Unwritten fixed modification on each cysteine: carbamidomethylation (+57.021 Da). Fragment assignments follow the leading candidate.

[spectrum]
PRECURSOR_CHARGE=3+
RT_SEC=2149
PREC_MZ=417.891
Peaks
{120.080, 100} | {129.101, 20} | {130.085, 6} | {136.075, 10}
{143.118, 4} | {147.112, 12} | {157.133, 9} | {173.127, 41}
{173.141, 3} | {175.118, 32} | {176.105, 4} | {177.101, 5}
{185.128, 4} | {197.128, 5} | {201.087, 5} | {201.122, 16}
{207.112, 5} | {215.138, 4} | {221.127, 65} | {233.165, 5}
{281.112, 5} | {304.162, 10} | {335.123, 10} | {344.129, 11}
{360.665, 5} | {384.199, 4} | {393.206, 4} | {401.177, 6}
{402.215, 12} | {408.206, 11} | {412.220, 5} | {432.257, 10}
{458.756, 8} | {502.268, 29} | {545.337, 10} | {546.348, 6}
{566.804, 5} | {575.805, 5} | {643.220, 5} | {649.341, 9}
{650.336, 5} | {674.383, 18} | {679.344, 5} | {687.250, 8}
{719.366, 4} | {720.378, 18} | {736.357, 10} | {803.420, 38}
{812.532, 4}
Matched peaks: 175.12 is y_1; 304.16 is y_2; 432.26 is y_3; 545.34 is y_4; 674.38 is y_5; 803.42 is y_6; 402.22 is y_6++; 458.76 is y_7++; 502.27 is y_8++; 575.81 is y_9++; 393.21 is y_6-H2O++; 566.80 is y_9-H2O++; 221.13 is a_2; 412.22 is parent-NH3+++; 173.13 is int SL-CO; 201.12 is int SL; 120.08 is imm. F
What it could be:
1. TFSLEELKER, 99%
PTMs: none | Chemical formula: C55H90N14O19 | Monoisotopic mass: 1250.6507 Da | Matched intensity: 64% | Backbone bonds with an ion: 9 of 9 | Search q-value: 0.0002 | From protein: HP domain-containing protein (viln-1, P91041) | Protein positions: 859-868 | Taxon: Caenorhabditis elegans | Neutral mass: 1250.651 Da | Order not shown by the fragments: none

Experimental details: Sample organism: Caenorhabditis elegans. The sample: material: embryos; treatment: heat stress (26 °C); extract: GFP-Trap immunoprecipitation. Digestion enzyme: trypsin. Precursors were fragmented using HCD; instrument: Orbitrap Exploris 480.